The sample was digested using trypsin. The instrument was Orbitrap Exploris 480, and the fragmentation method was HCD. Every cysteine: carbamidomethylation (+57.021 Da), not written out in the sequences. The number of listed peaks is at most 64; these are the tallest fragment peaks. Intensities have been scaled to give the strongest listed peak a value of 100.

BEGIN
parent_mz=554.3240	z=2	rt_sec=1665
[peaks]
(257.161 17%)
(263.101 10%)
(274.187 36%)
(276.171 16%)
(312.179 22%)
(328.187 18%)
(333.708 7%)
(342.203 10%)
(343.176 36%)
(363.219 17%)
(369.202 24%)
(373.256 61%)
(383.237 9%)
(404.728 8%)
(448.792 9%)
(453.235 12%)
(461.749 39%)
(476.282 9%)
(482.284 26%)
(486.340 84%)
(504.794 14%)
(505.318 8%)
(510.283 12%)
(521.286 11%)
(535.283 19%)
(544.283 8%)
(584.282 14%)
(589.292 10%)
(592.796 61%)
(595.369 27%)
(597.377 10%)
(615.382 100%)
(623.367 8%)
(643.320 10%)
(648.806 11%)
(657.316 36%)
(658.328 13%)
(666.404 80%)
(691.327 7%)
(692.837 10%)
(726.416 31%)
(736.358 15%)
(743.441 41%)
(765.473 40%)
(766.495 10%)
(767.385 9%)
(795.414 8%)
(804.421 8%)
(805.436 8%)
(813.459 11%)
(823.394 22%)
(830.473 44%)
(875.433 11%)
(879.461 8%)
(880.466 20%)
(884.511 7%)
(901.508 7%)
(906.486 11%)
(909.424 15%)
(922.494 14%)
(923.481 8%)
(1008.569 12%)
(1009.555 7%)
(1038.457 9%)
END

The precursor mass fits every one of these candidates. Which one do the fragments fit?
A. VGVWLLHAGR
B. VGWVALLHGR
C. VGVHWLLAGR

B
Counting the matched b and y ions gives 5 for A, 11 for B and 3 for C.

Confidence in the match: 0.99
Annotation:
m/z 369.202: y3+
m/z 482.284: y4+
m/z 595.369: y5+
m/z 666.404: y6+
m/z 333.708: y6++
m/z 765.473: y7+
m/z 383.237: y7++
m/z 476.282: y8++
m/z 1008.569: y9+
m/z 504.794: y9++
m/z 343.176: b3+
Looks chimeric with: KFPHLNANFDEASQELVVR (4+), giving y2+ 274.187, b2+ 276.171, y3+ 373.256, y4+ 486.340, b4+ 510.283, y5+ 615.382, b5+ 623.367, y6+ 743.441, y7+ 830.473, y8+ 901.508, b8+ 922.494